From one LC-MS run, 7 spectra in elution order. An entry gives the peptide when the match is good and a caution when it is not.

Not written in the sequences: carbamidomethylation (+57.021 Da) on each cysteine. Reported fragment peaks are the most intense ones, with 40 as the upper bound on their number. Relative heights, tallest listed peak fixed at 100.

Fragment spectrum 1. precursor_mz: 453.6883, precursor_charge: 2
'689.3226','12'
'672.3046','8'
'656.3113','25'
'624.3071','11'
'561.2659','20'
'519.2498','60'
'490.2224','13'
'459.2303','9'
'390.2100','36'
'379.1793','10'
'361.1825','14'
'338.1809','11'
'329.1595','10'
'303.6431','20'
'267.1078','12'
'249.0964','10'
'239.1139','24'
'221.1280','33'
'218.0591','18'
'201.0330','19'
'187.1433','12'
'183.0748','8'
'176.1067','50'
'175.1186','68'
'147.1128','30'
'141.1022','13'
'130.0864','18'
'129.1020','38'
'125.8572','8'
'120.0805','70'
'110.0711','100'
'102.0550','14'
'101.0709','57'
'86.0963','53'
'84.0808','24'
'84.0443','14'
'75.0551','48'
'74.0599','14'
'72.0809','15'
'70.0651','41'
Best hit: GCQAEADR
Probability correct: 0.90
Alternatives: none
Modifications: only the fixed ones
Elemental formula: C33H55N13O15S
Monoisotopic mass: 905.3661 Da
Taxon: Homo sapiens
Order not shown by the fragments: G1-C2, A6-D7
Peak labels:
mz,ion
84.0443,imm(E-H2O)
101.0709,imm(Q)
102.0550,imm(E)
175.1186,y1
218.0591,b2
361.1825,y3
490.2224,y4
561.2659,y5
689.3226,y6

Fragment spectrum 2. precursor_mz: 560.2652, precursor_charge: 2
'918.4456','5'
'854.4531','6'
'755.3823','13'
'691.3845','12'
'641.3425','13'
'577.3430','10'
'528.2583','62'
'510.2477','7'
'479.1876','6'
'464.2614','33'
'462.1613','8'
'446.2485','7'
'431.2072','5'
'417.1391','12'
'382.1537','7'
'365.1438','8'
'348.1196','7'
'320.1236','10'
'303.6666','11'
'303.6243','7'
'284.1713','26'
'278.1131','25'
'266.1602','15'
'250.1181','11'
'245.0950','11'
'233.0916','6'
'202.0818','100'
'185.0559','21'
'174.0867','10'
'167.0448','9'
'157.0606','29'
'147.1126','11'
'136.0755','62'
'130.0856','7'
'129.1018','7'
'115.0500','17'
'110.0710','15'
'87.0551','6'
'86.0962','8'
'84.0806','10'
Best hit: SNYNLPM[Oxidation]HK
Probability correct: 0.99
Alternatives: none
Modifications: oxidation on M7
Elemental formula: C48H74N14O15S
Monoisotopic mass: 1118.5179 Da
Taxon: Homo sapiens
Order not shown by the fragments: S1-N2
Peak labels:
mz,ion
84.0806,imm(K-NH3)
86.0962,imm(L/I)
87.0551,imm(N)
110.0710,imm(H)
129.1018,y1-H2O
130.0856,y1-NH3
136.0755,imm(Y)
147.1126,y1
174.0867,a2
185.0559,b2-NH3
202.0818,b2
245.0950,internal-PM[Oxidation]
250.1181,internal-NY-CO
266.1602,y2-H2O
278.1131,internal-NY
284.1713,y2
348.1196,b3-NH3
365.1438,b3
382.1537,internal-PM[Oxidation]H
431.2072,y3
462.1613,b4-NH3
464.2614,y4-CH4SO
479.1876,b4
510.2477,y4-H2O
528.2583,y4
577.3430,y5-CH4SO
641.3425,y5
691.3845,y6-CH4SO
755.3823,y6
854.4531,y7-CH4SO
918.4456,y7

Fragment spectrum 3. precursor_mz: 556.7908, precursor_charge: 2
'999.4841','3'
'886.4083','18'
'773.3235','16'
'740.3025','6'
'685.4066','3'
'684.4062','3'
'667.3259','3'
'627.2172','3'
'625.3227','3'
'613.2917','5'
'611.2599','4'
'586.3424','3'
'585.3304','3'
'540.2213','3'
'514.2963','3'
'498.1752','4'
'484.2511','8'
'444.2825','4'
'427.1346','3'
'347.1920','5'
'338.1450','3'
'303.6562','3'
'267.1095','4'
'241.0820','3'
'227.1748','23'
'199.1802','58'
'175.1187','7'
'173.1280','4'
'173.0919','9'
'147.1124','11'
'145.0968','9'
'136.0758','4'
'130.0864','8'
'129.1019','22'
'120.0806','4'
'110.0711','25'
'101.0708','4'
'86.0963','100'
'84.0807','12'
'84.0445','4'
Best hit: LLLCEHAEK
Probability correct: 0.99
Alternatives: none
Modifications: only the fixed ones
Elemental formula: C48H81N13O15S
Monoisotopic mass: 1111.5696 Da
Taxon: Homo sapiens
Order not shown by the fragments: A7-E8
Peak labels:
mz,ion
84.0445,imm(E-H2O)
84.0807,imm(K-NH3)
86.0963,imm(L/I)
110.0711,imm(H)
129.1019,y1-H2O
130.0864,y1-NH3
147.1124,y1
199.1802,a2
227.1748,b2
267.1095,internal-EH
338.1450,internal-EHA
347.1920,y3
484.2511,y4
498.1752,internal-CEHA
540.2213,internal-LCEH
613.2917,y5
773.3235,y6
886.4083,y7
999.4841,y8

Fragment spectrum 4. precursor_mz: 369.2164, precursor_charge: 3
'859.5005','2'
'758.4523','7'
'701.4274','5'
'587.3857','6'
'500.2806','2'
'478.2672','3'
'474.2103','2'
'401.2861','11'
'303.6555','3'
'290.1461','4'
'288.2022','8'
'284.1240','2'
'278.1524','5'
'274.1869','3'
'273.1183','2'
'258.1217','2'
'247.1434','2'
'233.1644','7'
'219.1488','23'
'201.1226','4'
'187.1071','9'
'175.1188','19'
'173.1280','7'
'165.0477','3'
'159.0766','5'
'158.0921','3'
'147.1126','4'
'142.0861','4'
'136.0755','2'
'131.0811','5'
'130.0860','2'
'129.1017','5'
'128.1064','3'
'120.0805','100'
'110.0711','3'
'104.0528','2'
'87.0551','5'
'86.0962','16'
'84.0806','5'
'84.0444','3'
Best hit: GFSIKPKSNK
Probability correct: 0.60
Alternatives: none
Peak labels:
mz,ion
84.0806,imm(K-NH3)
86.0962,imm(L/I)
87.0551,imm(N)
120.0805,imm(F)
129.1017,y1-H2O
130.0860,y1-NH3
131.0811,y2^2
147.1126,y1
173.1280,internal-SI-CO
201.1226,internal-SI
701.4274,y6
758.4523,b7

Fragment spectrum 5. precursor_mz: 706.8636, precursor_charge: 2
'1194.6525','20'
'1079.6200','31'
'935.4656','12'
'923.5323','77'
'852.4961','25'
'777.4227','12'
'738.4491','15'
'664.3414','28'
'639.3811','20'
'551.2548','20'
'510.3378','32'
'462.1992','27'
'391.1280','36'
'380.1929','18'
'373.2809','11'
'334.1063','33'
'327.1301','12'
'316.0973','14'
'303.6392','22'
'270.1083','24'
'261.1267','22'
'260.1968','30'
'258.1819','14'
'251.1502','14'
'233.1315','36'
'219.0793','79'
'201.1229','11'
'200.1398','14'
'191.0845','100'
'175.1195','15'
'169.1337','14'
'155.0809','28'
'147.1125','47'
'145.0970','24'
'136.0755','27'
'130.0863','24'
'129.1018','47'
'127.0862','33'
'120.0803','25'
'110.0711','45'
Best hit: M[Oxidation]ADGVANVEHILK
Probability correct: 0.99
Alternatives: none
Modifications: oxidation on M1
Elemental formula: C60H101N17O20S
Monoisotopic mass: 1411.7130 Da
Taxon: Homo sapiens
Order not shown by the fragments: M1-A2
Peak labels:
mz,ion
110.0711,imm(H)
129.1018,y1-H2O
130.0863,y1-NH3
147.1125,y1
155.0809,b2-CH4SO
191.0845,a2
219.0793,b2
251.1502,internal-HI
260.1968,y2
270.1083,b3-CH4SO
316.0973,b3-H2O
327.1301,b4-CH4SO
334.1063,b3
373.2809,y3
380.1929,internal-EHI
391.1280,b4
510.3378,y4
639.3811,y5
738.4491,y6
852.4961,y7
923.5323,y8
1079.6200,y10
1194.6525,y11

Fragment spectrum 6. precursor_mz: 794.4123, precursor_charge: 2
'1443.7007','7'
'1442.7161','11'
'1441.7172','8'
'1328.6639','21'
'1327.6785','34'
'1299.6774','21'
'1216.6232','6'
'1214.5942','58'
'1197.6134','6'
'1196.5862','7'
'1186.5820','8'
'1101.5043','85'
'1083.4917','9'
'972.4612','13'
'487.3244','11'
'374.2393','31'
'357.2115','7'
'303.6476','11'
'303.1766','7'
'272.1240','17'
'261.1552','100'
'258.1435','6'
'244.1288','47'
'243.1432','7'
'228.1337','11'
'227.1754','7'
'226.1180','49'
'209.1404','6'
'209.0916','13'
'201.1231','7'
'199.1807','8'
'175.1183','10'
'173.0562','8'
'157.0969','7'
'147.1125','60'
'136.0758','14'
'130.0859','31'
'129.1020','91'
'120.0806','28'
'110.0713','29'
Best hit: EDELRESIEIINK
Probability correct: 0.90
Alternatives: none
Modifications: none
Elemental formula: C67H114N18O26
Monoisotopic mass: 1586.8152 Da
Taxon: Homo sapiens
Order not shown by the fragments: E1-I8
Peak labels:
mz,ion
129.1020,y1-H2O
130.0859,y1-NH3
147.1125,y1
199.1807,internal-II-CO
201.1231,internal-SI
227.1754,internal-II
228.1337,internal-IN
243.1432,y2-H2O
244.1288,y2-NH3
261.1552,y2
357.2115,y3-NH3
374.2393,y3
487.3244,y4
972.4612,b8
1083.4917,b9-H2O
1101.5043,b9
1196.5862,b10-H2O
1214.5942,b10
1299.6774,a11
1327.6785,b11
1441.7172,b12
1442.7161,b12 iso1

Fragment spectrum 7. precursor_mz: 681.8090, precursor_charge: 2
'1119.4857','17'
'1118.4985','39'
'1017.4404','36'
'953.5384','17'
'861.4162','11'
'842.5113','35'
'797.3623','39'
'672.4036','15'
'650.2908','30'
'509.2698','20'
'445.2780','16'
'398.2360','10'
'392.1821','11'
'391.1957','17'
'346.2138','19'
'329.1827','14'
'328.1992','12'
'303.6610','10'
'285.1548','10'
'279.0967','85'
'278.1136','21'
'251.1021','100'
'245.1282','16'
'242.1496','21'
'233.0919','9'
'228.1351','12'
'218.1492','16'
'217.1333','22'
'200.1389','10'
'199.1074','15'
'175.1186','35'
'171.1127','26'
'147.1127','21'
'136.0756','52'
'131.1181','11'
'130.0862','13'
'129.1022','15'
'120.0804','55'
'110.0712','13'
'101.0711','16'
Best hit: FPTGYFSICDR
Probability correct: 0.99
Alternatives: none
Modifications: only the fixed ones
Elemental formula: C62H87N15O18S
Monoisotopic mass: 1361.6074 Da
Taxon: Homo sapiens
Order not shown by the fragments: F1-P2, G4-Y5, S7-D10
Peak labels:
mz,ion
120.0804,imm(F)
136.0756,imm(Y)
175.1186,y1
217.1333,a2
245.1282,b2
650.2908,y5
797.3623,y6
1017.4404,y8
1118.4985,y9

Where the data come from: The study covers Caenorhabditis elegans and Homo sapiens. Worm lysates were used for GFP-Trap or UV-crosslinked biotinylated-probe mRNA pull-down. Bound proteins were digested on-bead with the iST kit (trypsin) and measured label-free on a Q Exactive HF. The protein sample was treated with trypsin for digestion. Fragmentation was carried out by HCD, with Q Exactive HF as the instrument.